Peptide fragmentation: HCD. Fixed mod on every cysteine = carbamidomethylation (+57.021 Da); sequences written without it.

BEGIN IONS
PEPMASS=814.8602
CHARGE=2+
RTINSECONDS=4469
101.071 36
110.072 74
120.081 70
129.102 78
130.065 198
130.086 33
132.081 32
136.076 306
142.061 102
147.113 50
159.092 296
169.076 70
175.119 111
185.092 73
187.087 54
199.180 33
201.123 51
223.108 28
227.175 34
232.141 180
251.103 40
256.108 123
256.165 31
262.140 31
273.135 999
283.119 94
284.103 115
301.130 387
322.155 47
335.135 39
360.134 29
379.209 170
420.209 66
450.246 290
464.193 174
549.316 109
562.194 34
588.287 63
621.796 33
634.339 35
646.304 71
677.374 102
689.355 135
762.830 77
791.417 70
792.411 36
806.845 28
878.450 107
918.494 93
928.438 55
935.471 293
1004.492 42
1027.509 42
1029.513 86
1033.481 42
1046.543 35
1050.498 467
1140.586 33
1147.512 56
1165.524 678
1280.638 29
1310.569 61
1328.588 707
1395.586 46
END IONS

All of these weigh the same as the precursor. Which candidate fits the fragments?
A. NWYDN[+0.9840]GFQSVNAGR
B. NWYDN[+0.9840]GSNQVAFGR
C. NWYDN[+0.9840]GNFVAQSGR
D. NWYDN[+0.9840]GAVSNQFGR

B = NWYDN[+0.9840]GSNQVAFGR.

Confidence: near certain
Fragment annotation: 101.071 is imm. Q, 120.081 is imm. F, 136.076 is imm. Y, 159.092 is imm. W, 175.119 is y1, 232.141 is y2, 273.135 is a2, 283.119 is b2-18, 284.103 is b2-17, 301.130 is b2, 379.209 is y3, 450.246 is y4, 464.193 is b3, 549.316 is y5, 562.194 is b4-17, 677.374 is y6, 791.417 is y7, 878.450 is y8, 935.471 is y9, 1050.498 is y10, 1147.512 is y11-18, 1165.524 is y11, 1310.569 is y12-18, 1328.588 is y12